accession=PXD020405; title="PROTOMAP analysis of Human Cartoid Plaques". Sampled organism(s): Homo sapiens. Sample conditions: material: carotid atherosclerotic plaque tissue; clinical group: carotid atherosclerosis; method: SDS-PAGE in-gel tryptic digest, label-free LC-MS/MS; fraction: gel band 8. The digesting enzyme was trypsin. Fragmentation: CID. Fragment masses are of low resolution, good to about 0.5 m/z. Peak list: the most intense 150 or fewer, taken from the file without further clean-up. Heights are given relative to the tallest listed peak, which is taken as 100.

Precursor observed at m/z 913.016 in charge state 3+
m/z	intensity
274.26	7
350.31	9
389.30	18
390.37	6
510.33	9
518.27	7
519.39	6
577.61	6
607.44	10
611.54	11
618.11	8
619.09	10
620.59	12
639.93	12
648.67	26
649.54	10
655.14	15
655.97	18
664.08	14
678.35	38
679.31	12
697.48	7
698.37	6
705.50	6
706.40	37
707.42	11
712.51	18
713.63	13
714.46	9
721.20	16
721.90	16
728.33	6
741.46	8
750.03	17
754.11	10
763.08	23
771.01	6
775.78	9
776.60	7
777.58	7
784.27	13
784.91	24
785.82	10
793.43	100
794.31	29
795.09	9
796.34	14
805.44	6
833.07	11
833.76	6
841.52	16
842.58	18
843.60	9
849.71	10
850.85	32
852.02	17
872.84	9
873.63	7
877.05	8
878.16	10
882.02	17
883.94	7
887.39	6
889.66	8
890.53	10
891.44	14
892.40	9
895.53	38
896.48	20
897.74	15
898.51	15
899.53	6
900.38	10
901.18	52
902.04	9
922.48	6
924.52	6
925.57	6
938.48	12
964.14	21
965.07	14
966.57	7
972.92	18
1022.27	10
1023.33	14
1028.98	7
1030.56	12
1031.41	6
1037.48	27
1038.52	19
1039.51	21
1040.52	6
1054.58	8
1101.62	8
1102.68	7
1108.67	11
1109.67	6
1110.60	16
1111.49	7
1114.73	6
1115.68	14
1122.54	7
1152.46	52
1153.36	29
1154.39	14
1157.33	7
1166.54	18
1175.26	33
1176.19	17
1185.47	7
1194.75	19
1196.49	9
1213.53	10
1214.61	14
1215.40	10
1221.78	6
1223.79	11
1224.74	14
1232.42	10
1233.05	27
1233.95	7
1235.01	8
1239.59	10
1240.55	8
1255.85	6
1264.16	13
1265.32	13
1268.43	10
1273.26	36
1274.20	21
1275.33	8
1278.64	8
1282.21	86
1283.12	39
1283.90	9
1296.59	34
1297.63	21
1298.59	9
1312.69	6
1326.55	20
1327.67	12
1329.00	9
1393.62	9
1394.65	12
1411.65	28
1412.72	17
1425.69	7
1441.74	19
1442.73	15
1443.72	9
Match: unassigned
Precursor neutral mass: 2736.026 Da